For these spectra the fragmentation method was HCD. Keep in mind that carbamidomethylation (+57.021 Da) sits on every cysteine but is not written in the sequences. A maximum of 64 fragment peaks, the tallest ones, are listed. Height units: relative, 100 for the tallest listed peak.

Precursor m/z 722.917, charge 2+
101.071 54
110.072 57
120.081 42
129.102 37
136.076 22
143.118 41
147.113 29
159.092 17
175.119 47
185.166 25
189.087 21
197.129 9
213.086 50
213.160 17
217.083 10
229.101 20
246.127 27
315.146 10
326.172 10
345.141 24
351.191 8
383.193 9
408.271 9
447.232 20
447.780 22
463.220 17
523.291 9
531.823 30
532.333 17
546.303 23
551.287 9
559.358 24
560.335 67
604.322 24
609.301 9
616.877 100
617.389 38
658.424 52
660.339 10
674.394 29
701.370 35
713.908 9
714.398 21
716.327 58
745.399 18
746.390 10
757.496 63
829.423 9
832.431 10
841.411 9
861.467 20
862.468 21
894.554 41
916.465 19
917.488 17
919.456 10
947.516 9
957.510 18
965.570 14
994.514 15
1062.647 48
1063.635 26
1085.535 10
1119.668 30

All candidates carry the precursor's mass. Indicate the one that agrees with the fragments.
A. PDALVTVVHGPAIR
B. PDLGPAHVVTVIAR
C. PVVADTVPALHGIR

B, sequence PDLGPAHVVTVIAR.

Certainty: high
Fragment matches:
imm. H	110.072
y1	175.119
int. VI-CO	185.166
b2	213.086
int. VI	213.160
b3	326.172
b4	383.193
y8(2+)	447.780
a6	523.291
y10(2+)	531.823
b6	551.287
y5	559.358
y11(2+)	560.335
y12(2+)	616.877
y6	658.424
y13(2+)	674.394
parent-H2O(2+)	713.908
parent-NH3(2+)	714.398
y7	757.496
y8	894.554
y10	1062.647
y11	1119.668